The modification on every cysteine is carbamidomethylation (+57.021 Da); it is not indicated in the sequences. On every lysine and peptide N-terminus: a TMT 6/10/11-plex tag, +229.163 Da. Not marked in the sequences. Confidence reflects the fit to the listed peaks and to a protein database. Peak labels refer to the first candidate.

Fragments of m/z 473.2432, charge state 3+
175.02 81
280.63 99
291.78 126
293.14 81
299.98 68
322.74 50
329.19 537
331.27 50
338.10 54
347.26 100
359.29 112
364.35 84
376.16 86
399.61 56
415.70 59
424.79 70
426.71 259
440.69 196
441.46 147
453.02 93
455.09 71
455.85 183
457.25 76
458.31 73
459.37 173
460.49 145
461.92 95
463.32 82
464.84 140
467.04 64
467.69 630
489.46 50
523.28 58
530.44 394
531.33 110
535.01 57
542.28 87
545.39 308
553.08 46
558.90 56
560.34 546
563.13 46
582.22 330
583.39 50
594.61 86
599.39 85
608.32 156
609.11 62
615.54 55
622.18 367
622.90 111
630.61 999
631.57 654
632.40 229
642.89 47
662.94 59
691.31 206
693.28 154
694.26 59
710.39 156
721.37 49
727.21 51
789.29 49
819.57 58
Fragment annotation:
m/z 175.02: y1
m/z 329.19: y3
m/z 331.27: a1
m/z 359.29: b1
m/z 364.35: y6++
m/z 530.44: y9++
m/z 542.28: b3-H2O
m/z 545.39: b7++
m/z 560.34: b3
m/z 599.39: y5
m/z 622.18: b9++
m/z 691.31: b4
m/z 819.57: b5
Peptide: ENSMQNRPGR - 0.95
Modified residues: only the fixed ones
Molecular formula: C53[13C]4H97N20[15N]O19S
Monoisotopic mass: 1416.7095 Da
Taxon: Mus musculus

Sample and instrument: Species listed for the study: Homo sapiens and Mus musculus. Sample conditions: material: sorted blood reticulocytes; method: TMT multiplexed, SPS-MS3 with FAIMS; fraction: BPRP fraction 06. The sample was digested using trypsin. Acquired with CID fragmentation. Expect fragment mass errors of up to 0.5 m/z.